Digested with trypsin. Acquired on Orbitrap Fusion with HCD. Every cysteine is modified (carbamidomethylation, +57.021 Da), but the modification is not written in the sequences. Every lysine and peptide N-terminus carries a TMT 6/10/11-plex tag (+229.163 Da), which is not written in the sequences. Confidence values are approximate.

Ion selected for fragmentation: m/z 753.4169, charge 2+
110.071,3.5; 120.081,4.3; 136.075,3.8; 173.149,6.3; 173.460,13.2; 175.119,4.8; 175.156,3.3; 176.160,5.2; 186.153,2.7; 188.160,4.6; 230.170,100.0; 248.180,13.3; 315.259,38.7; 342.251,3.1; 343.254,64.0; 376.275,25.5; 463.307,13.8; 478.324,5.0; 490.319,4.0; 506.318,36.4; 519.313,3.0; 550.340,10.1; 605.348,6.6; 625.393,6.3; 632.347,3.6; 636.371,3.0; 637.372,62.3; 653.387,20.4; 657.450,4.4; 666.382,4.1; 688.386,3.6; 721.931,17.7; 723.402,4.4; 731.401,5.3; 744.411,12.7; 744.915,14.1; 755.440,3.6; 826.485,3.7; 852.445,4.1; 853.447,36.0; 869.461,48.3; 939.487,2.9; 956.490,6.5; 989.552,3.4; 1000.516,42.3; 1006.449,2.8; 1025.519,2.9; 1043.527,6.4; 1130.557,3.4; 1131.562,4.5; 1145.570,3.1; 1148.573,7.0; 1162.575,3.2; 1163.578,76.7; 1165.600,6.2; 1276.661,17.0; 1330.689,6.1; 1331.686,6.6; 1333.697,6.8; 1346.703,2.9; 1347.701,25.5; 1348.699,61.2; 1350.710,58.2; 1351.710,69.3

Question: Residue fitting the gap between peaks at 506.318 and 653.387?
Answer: The peaks are 147.069 apart, matching phenylalanine (F) with residue mass 147.068.

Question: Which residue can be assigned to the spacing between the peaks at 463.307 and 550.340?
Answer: The distance between the peaks is 87.033, which fits the residue mass of serine (S), 87.032.

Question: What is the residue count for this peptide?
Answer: It has 9 residues.

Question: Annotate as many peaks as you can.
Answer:
* 376.275 = y1+ +K
* 463.307 = y2+ +S
* 550.340 = y3+ +S
* 637.372 = y4+ +S
* 853.447 = y6+ +TD
* 1000.516 = y7+ +F
* 1163.578 = y8+ +Y
* 343.254 = b1+ +I
* 506.318 = b2+ +Y
* 653.387 = b3+ +F
* 869.461 = b5+ +TD
* 956.490 = b6+ +S
* 1043.527 = b7+ +S
* 1130.557 = b8+ +S
* 1145.570 = y8-H2O+
* 1025.519 = b7-H2O+
* 315.259 = a1+
* 478.324 = a2+
* 625.393 = a3+
* 744.411 = p-H2O++
* 120.081 = Imm-F
* 136.075 = Imm-Y
* 230.170 = intact tag
* 744.915 = p-H2O++ M+1
* 1131.562 = b8+ M+1

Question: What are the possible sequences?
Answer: IYFTDSSSK (almost certain)

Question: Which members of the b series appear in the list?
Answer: b1, b2, b3, b5, b6, b7 and b8.

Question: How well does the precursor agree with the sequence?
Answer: Against the calculated m/z of 753.4162, the error is +0.9 ppm.